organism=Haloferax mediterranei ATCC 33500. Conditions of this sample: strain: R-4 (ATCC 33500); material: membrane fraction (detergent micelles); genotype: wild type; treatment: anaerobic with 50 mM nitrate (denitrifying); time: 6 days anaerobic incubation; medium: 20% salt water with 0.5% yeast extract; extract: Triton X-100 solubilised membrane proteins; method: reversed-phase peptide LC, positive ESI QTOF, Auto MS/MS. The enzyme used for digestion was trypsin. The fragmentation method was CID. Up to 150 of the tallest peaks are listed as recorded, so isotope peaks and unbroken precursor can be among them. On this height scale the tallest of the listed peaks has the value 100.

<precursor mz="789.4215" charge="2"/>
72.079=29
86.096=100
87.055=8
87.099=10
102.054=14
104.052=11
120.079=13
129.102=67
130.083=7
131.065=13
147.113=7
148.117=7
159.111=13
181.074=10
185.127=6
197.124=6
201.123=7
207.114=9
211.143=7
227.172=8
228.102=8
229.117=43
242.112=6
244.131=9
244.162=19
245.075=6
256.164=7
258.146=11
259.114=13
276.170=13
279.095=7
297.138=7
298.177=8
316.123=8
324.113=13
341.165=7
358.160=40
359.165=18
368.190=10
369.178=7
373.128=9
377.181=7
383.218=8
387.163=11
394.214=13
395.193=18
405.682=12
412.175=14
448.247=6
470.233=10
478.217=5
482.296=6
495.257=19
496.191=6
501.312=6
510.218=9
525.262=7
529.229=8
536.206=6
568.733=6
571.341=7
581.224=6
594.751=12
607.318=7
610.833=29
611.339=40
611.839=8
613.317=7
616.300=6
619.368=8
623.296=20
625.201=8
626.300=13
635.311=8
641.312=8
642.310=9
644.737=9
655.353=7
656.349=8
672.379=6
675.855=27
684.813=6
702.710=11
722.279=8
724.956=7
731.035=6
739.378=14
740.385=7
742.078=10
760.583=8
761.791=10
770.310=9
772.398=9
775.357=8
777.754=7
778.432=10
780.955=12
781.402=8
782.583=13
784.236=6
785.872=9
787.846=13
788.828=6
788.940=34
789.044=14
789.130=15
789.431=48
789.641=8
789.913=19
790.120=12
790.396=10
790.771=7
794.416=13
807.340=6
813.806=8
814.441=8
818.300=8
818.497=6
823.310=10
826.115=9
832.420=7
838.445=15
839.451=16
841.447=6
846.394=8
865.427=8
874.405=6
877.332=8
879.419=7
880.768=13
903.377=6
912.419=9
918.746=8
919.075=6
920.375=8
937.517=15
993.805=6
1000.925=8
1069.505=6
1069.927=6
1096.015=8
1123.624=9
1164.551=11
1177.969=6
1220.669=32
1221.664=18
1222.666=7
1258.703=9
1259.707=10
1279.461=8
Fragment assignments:
L/I immonium	86.10
y1-H2O+	129.10
b2+	229.12
y12++ isotope	611.34
b3+	358.16
y12+	1220.67
y12++	610.83
V immonium	72.08
b6-H2O+	623.30
y5+	495.26
y12+ isotope	1221.66
b3+ isotope	359.17
b8+	839.45
y9+	937.52
y8+	838.45
y7+	739.38
E immonium	102.05
y6+	626.30
F immonium	120.08
M immonium	104.05
L/I immonium isotope	87.10
y11+	1123.62
b6+	641.31
y12++ 2nd isotope	611.84
a2+	201.12
y12+ 2nd isotope	1222.67
a6+	613.32
y7+ isotope	740.39
y1+	147.11
int PSVVV	482.30
Rank 1: IDEPSVVVLMFGSGK [high, 99%]
Modified residues: none; Formula: C71H116N16O22S; Theoretical neutral mass: 1576.8171 Da; Precursor error: +7.2 ppm; Matched intensity: 36%; Backbone bonds with an ion: 9 of 14; Protein match: TATA-box-binding protein (tbp3, I3R6J6); Residues: 144-158; Organism: Haloferax mediterranei; Observed mass: 1576.828 Da; Order taken from the database: I1-D2, S5-V6, F11-G14